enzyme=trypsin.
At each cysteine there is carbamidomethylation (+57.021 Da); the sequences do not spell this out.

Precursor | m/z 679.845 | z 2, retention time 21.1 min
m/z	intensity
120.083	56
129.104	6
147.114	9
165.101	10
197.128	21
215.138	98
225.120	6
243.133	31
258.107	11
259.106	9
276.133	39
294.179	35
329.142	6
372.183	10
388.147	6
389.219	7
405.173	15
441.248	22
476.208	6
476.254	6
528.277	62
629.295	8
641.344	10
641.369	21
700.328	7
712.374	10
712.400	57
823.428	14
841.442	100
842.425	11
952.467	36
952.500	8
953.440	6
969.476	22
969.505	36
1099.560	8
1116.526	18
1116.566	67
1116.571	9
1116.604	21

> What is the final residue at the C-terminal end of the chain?
Lysine, symbol K.

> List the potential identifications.
EIFQEALSFFK (prob. 0.99)

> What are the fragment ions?
y1 = 147.114; y2 = 294.179; y3 = 441.248; y4 = 528.277; y5 = 641.369; y6 = 712.400; y7 = 841.442; y8 = 969.505; y9 = 1116.571; b2 = 243.133; y1-H2O = 129.104; y7-H2O = 823.428; y8-NH3 = 952.467; y8-H2O++ = 476.254; b2-H2O = 225.120; b5-H2O = 629.295; b6-H2O = 700.328; a2 = 215.138; int. QE = 258.107; int. FQ = 276.133; int. QEA = 329.142; int. IFQ = 389.219; int. FQE = 405.173; Imm-F = 120.083

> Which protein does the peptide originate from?
Periplasmic protein (HPKE_12870, A0A7G1HNW4, Helicobacter pylori), residues 208 to 218 (other genes whose proteins hold it: 15).

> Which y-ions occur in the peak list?
y1, y2, y3, y4, y5, y6, y7, y8 and y9.

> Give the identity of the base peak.
Ion y7 is the peak at m/z 841.442: the last 7 residues (EALSFFK), charge 1+.

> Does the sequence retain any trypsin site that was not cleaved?
None.